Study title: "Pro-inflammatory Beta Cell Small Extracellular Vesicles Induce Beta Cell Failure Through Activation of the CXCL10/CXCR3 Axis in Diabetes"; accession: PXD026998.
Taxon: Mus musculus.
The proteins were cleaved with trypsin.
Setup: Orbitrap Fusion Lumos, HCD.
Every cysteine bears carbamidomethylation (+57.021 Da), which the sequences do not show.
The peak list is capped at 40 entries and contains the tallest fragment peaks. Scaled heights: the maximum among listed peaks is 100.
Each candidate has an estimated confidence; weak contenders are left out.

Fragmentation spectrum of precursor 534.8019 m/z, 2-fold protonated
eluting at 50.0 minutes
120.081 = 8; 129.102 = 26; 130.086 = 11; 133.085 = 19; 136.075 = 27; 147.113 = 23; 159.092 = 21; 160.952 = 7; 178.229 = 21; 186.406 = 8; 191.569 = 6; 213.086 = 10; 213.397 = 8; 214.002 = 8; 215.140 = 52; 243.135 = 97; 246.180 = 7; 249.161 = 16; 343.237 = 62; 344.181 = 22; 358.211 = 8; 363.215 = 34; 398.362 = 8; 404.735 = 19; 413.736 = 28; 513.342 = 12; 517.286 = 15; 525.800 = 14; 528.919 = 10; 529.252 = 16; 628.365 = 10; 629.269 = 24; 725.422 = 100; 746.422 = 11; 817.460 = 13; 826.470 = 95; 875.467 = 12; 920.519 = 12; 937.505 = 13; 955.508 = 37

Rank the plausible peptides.
IETPDGIPVK (prob. 0.99)

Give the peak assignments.
725.42 [y7]; 243.14 [b2]; 826.47 [y8]; 343.24 [y3]; 215.14 [a2]; 955.51 [y9]; 363.22 [y7^2]; 413.74 [y8^2]; 129.10 [y1-H2O]; 147.11 [y1]; 344.18 [b3]; 404.74 [y8-H2O^2]; 525.80 [p-H2O^2]; 937.51 [y9-H2O]; 513.34 [y5]; 130.09 [y1-NH3]; 213.09 [internal PD]; 628.37 [y6]; 246.18 [y2]

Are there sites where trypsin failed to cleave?
Zero missed sites.

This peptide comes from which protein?
Complement C3 (C3, P01027), residues 168 to 177 (other genes whose proteins hold it: 1).

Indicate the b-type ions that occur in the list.
b2 and b3.

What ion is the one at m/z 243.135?
The ion at m/z 243.135 is b2, corresponding to the first 2 residues (IE), charge 1+.